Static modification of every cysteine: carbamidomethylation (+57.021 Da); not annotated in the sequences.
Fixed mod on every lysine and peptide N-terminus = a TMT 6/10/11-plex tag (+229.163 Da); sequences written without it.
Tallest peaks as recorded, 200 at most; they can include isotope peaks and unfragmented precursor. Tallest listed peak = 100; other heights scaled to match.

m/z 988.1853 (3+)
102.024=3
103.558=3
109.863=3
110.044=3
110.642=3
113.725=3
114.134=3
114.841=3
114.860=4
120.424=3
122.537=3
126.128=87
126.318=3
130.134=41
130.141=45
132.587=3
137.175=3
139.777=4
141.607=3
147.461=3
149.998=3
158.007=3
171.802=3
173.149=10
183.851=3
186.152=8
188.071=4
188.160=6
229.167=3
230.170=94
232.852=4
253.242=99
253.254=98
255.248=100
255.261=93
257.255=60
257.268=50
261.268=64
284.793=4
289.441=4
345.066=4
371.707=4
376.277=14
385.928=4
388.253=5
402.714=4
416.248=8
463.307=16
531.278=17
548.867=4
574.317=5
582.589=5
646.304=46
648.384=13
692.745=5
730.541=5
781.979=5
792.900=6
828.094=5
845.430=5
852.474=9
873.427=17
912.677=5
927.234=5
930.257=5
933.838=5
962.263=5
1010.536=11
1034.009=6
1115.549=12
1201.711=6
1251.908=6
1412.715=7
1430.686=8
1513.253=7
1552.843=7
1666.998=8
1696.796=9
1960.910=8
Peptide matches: {"WDDINLEKDYTTSAGFGQSK": "99%"}
Modifications: only the fixed ones
Monoisotopic mass: 2961.5329 Da
Error: +0.4 ppm
Matched intensity: 35%
Backbone bonds with an ion: 10 of 19
Neutral mass: 2961.534 Da
Stretches of unproven order: I4-N5, L6-E7, K8-T12, S13-A14, G15-F16, G17-Q18
Peak assignments: y1 (376.28), y2 (463.31), y4 (648.38), y6 (852.47), y8 (1010.54), b1 (416.25), b2 (531.28), b3 (646.30), b5 (873.43), b7 (1115.55), a1 (388.25), a5 (845.43), tag ion (230.17), tag reporter (126.13), tag reporter (130.13), tag reporter (130.14)

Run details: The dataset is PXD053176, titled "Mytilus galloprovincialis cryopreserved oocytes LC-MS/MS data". The specimen is from Mytilus galloprovincialis. Sample details: material: oocytes; multiplexed conditions: seawater control, DMSO 1.5 M, ethylene glycol 1.5 M, each cryoprotectant with flash freezing or monitored slow freezing; fraction: 5. The proteins underwent trypsin digestion. Acquired on LTQ Orbitrap Elite.